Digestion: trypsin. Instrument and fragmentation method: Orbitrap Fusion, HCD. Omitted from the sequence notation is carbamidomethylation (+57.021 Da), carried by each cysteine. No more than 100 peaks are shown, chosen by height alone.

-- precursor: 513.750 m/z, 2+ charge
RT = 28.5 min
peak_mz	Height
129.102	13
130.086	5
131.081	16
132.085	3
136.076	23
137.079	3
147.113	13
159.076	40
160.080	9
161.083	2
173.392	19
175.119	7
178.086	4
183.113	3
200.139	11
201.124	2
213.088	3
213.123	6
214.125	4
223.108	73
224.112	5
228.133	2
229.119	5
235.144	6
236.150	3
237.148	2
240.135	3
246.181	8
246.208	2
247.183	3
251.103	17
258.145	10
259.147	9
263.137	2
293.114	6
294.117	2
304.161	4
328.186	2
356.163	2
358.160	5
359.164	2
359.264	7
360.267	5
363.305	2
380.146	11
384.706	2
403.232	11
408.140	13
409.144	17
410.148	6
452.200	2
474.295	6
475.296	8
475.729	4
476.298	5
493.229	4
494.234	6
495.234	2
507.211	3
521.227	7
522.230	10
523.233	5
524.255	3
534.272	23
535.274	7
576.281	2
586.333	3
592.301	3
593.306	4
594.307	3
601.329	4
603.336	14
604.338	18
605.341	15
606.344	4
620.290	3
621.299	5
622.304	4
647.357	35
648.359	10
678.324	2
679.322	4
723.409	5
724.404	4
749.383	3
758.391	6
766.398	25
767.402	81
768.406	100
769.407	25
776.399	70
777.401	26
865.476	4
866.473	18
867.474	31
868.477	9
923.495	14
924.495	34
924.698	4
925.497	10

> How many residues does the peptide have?
A total of 8 residues.

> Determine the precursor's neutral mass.
A neutral mass of 1025.485 Da follows from (m/z − 1.00728) × 2.

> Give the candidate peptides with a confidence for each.
SYELMVER
Assignment confidence: 99%
Runners-up: none found

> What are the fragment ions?
175.119 is y1 +R, 304.161 is y2 +E, 403.232 is y3 +V, 534.272 is y4 +M, 647.357 is y5 +L, 776.399 is y6 +E, 251.103 is b2 +SY, 380.146 is b3 +E, 493.229 is b4 +L, 758.391 is y6-H2O, 223.108 is a2, 136.076 is immonium Y, 137.079 is immonium Y 13C, 224.112 is a2 13C, 535.274 is y4 13C, 648.359 is y5 13C, 777.401 is y6 13C
Likely co-fragmented peptide: TGVYEDLVK, 2+, precursor 512.27. Ions: 147.113 is y1, 159.076 is b2, 246.181 is y2, 258.145 is b3, 359.264 is y3, 474.295 is y4, 603.336 is y5, 766.398 is y6